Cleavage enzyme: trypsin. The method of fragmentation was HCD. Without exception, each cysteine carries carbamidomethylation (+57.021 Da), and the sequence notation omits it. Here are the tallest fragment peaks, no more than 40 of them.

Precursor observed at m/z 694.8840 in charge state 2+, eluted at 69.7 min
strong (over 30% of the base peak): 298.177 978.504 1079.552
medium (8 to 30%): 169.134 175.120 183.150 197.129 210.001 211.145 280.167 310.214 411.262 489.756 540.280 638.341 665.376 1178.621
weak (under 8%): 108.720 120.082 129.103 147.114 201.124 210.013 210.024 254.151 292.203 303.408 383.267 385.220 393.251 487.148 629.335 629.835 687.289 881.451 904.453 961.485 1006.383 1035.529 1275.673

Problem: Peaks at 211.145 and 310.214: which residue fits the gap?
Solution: The difference is 99.069, which corresponds to valine (V), residue mass 99.068.

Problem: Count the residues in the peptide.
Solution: Length: 12 residues.

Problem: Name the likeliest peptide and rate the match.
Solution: {"IPVTPSESFQKR": 0.99}

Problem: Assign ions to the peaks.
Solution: 120.082 [immonium F]; 169.134 [int. PV-CO]; 175.120 [y(1)]; 183.150 [a(2)]; 197.129 [int. PV]; 201.124 [int. VT]; 211.145 [b(2)]; 280.167 [int. PVT-H2O]; 292.203 [b(3)-H2O]; 298.177 [int. PVT]; 310.214 [b(3)]; 383.267 [a(4)]; 393.251 [b(4)-H2O]; 411.262 [b(4)]; 489.756 [y(8)++]; 540.280 [y(9)++]; 629.335 [y(11)-H2O++]; 629.835 [y(11)-H2O++ isotope]; 638.341 [y(11)++]; 665.376 [y(5)]; 881.451 [y(7)]; 961.485 [y(8)-NH3]; 978.504 [y(8)]; 1079.552 [y(9)]; 1178.621 [y(10)]; 1275.673 [y(11)]

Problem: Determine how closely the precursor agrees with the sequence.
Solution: m/z calculated: 694.8803. Resulting error: +5.4 ppm.

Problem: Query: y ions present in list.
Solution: y1, y5, y7, y8, y9, y10 and y11.

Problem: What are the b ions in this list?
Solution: b2, b3 and b4.